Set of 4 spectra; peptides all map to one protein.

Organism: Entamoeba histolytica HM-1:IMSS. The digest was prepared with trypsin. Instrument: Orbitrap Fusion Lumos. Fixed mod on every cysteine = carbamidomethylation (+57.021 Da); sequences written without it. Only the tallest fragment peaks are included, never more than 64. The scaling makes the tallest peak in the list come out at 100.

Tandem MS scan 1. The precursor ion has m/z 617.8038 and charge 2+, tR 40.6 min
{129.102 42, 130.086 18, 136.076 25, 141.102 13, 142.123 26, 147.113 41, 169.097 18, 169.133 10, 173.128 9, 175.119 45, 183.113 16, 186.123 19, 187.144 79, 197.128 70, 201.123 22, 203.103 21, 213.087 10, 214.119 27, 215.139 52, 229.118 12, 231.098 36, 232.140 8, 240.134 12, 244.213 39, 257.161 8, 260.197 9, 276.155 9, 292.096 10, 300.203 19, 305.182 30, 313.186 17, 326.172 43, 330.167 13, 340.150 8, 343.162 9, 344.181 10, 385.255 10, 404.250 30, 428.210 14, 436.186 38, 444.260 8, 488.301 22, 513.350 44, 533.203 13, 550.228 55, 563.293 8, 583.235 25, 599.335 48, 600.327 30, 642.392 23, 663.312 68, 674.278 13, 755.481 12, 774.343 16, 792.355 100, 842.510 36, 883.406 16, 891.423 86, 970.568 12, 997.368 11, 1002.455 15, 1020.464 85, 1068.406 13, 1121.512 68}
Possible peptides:
1) ITEVELNCEK	secure, 99%
Ions assigned: [(147.11, "y1 +K"), (276.16, "y2 +E"), (436.19, "y3 +C"), (550.23, "y4 +N"), (663.31, "y5 +L"), (792.36, "y6 +E"), (891.42, "y7 +V"), (1020.46, "y8 +E"), (1121.51, "y9 +T"), (215.14, "b2 +IT"), (344.18, "b3 +E"), (129.10, "y1-H2O"), (130.09, "y1-NH3"), (533.20, "y4-NH3"), (774.34, "y6-H2O"), (1002.46, "y8-H2O"), (197.13, "b2-H2O"), (326.17, "b3-H2O"), (187.14, "a2"), (201.12, "internal EV-CO"), (203.10, "internal TE-CO"), (213.09, "internal TE-H2O"), (229.12, "internal EV"), (231.10, "internal TE"), (330.17, "internal TEV")]
Probable co-eluting peptide: SGM[Oxidation]LQHNVQSIEPLRK, 3+, precursor 618.33. Ions: b3 292.10, y4 513.35, y5 642.39, y6 755.48, y7 842.51, b8 883.41, y8 970.57

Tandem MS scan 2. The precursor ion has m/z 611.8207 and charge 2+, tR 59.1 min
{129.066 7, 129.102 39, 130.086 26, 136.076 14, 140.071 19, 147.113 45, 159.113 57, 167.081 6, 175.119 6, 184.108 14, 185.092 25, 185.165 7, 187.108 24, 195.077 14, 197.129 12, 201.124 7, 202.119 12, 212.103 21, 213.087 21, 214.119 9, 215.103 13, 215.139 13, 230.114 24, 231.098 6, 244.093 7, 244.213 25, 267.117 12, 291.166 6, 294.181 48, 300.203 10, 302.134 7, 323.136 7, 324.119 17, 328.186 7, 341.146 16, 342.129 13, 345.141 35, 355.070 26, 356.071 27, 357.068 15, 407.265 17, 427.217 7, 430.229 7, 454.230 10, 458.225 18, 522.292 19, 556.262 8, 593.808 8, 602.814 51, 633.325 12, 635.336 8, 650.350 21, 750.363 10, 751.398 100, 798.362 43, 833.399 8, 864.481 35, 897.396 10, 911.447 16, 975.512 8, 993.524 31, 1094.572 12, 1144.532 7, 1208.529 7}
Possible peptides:
1) QTEITQDIFK	secure, 99%
Ions assigned: [(147.11, "y1 +K"), (294.18, "y2 +F"), (407.27, "y3 +I"), (522.29, "y4 +D"), (650.35, "y5 +Q"), (751.40, "y6 +T"), (864.48, "y7 +I"), (993.52, "y8 +E"), (1094.57, "y9 +T"), (230.11, "b2 +QT"), (129.10, "y1-H2O"), (130.09, "y1-NH3"), (633.33, "y5-NH3"), (975.51, "y8-H2O"), (212.10, "b2-H2O"), (213.09, "b2-NH3"), (341.15, "b3-H2O"), (342.13, "b3-NH3"), (454.23, "b4-H2O"), (556.26, "b5-NH3"), (798.36, "b7-H2O"), (911.45, "b8-H2O"), (202.12, "a2"), (602.81, "p-H2O 2+"), (197.13, "internal IT-H2O"), (215.14, "internal IT"), (231.10, "internal TE"), (244.09, "internal QD"), (345.14, "internal TQD"), (458.23, "internal ITQD")]

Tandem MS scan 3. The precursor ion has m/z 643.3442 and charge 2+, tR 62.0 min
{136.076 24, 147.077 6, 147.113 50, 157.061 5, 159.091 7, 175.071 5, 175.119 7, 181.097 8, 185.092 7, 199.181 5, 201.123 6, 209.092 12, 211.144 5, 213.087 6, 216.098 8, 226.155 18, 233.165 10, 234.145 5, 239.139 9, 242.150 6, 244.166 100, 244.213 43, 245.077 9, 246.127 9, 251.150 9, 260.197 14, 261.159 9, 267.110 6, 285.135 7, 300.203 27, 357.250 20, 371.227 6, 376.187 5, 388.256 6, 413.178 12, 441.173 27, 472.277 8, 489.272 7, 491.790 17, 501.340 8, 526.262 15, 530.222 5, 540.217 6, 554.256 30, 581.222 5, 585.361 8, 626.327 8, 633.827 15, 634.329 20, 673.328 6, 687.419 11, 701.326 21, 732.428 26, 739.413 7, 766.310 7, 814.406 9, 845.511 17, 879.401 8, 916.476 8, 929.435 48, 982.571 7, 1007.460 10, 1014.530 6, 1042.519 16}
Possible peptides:
1) SSEHLFIDLPK	secure, 99%
Ions assigned: [(147.11, "y1 +K"), (244.17, "y2 +P"), (357.25, "y3 +L"), (472.28, "y4 +D"), (585.36, "y5 +I"), (732.43, "y6 +F"), (845.51, "y7 +L"), (982.57, "y8 +H"), (491.79, "y8 2+"), (175.07, "b2 +SS"), (441.17, "b4 +EH"), (554.26, "b5 +L"), (701.33, "b6 +F"), (814.41, "b7 +I"), (929.44, "b8 +D"), (1042.52, "b9 +L"), (226.16, "y2-H2O"), (157.06, "b2-H2O"), (147.08, "a2"), (413.18, "a4"), (526.26, "a5"), (673.33, "a6"), (1014.53, "a9"), (211.14, "internal LP"), (233.17, "internal LF-CO"), (251.15, "internal HL"), (261.16, "internal LF"), (267.11, "internal EH"), (376.19, "internal FID"), (489.27, "internal LFID")]

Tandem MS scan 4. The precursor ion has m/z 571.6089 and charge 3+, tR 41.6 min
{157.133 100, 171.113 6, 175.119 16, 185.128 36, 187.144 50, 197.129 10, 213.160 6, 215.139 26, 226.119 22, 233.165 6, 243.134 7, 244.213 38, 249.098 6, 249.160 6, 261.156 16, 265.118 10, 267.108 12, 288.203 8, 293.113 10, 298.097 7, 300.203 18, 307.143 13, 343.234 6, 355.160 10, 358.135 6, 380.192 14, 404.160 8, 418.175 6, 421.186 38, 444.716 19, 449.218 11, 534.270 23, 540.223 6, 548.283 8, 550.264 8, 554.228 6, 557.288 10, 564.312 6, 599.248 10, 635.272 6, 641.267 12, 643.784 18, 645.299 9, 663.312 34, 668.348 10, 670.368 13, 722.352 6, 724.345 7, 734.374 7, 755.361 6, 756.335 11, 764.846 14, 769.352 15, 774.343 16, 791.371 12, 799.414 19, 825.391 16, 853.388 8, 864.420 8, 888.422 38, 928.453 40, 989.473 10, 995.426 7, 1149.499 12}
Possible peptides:
1) ALLEHCTPQEICNK	secure, 99%
Ions assigned: [(261.16, "y2 +NK"), (421.19, "y3 +C"), (534.27, "y4 +I"), (663.31, "y5 +E"), (791.37, "y6 +Q"), (888.42, "y7 +P"), (444.72, "y7 2+"), (989.47, "y8 +T"), (1149.50, "y9 +C"), (643.78, "y10 2+ +H"), (764.85, "y12 2+ +LE"), (185.13, "b2 +AL"), (564.31, "b5 +LEH"), (724.35, "b6 +C"), (825.39, "b7 +T"), (404.16, "y3-NH3"), (645.30, "y5-H2O"), (774.34, "y6-NH3"), (635.27, "y10-NH3 2+"), (756.34, "y12-NH3 2+"), (157.13, "a2"), (215.14, "internal LE-CO"), (226.12, "internal PQ"), (243.13, "internal LE"), (249.10, "internal EH-H2O"), (267.11, "internal EH"), (298.10, "internal HC"), (355.16, "internal PQE"), (380.19, "internal LEH"), (540.22, "internal LEHC")]

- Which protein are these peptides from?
  methionine--tRNA ligase (EHI_079860, C4M2K7).

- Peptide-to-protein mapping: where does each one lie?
  ALLEHCTPQEICNK (72-85), QTEITQDIFK (112-121), SSEHLFIDLPK (196-206), ITEVELNCEK (425-434).

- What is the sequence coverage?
  Coverage by residue: 45 of 754 (6%).